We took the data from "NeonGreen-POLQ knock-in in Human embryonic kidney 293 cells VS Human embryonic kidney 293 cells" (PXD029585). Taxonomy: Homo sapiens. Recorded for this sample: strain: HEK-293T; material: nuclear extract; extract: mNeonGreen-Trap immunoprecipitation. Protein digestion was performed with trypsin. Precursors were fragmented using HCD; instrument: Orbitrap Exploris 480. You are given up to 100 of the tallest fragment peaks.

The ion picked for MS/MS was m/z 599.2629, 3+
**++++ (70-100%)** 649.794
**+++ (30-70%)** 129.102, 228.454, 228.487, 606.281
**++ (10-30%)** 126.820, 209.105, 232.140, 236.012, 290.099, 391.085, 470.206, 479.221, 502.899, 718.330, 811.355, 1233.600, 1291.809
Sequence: SSDAHSSWYNGRSEGR
Confidence: 0.90
Error: -0.1 ppm
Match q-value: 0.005
From protein: RNA-binding motif protein, X-linked 2 (RBMX2, Q9Y388)
Location: 272-287
Organism: Homo sapiens
Neutral mass: 1794.767 Da
Peak assignments: 209.105 [internal AH], 232.140 [y2+], 290.099 [b3+], 502.899 [y13+++], 606.281 [y10++], 649.794 [y11++], 718.330 [y12++], 811.355 [y14++]